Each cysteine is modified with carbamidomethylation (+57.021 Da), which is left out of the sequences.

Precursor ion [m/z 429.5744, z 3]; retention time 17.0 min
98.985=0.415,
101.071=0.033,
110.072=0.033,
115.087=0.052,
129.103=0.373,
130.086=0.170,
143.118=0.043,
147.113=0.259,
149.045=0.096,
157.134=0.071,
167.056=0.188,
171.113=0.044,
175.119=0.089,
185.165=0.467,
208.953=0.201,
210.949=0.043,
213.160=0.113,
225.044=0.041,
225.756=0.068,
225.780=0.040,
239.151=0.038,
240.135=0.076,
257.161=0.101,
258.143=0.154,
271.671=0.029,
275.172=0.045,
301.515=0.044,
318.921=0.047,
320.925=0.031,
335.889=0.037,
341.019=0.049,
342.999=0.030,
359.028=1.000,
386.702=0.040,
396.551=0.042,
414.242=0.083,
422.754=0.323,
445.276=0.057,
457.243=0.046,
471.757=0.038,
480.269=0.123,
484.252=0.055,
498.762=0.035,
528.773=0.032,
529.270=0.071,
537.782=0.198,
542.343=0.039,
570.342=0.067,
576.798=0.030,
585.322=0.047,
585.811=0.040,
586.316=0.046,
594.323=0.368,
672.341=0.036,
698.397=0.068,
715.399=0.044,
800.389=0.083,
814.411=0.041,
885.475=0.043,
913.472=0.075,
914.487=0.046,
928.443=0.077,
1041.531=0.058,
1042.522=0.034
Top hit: VLDDKRDAVQK, probability 0.99
Modified residues: none
Calculated monoisotopic mass: 1285.6990 Da
Bond coverage: 8 of 10
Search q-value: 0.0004
Taxon: Streptomyces peucetius
Order not shown by the fragments: K5-D7
Peaks accounted for: 101.07: immonium Q | 129.10: y1-H2O | 130.09: y1-NH3 | 143.12: internal AV-CO | 147.11: y1 | 171.11: internal AV | 185.17: a2 | 213.16: b2 | 257.16: y2-H2O | 258.14: y2-NH3 | 275.17: y2 | 396.55: y10+++ | 414.24: y7-NH3++ | 422.75: y7++ | 445.28: y4 | 457.24: b8++ | 471.76: y8-NH3++ | 480.27: y8++ | 528.77: y9-H2O++ | 529.27: y9-NH3++ | 537.78: y9++ | 585.32: y10-H2O++ | 585.81: y10-NH3++ | 586.32: y10-NH3++ isotope | 594.32: y10++ | 698.40: y6-H2O | 885.48: a8 | 913.47: b8

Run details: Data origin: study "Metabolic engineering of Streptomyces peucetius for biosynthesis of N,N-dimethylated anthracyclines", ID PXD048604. The specimen is from Streptomyces peucetius subsp. caesius. The protease here was trypsin. Spectra from Q Exactive HF, fragmentation method HCD.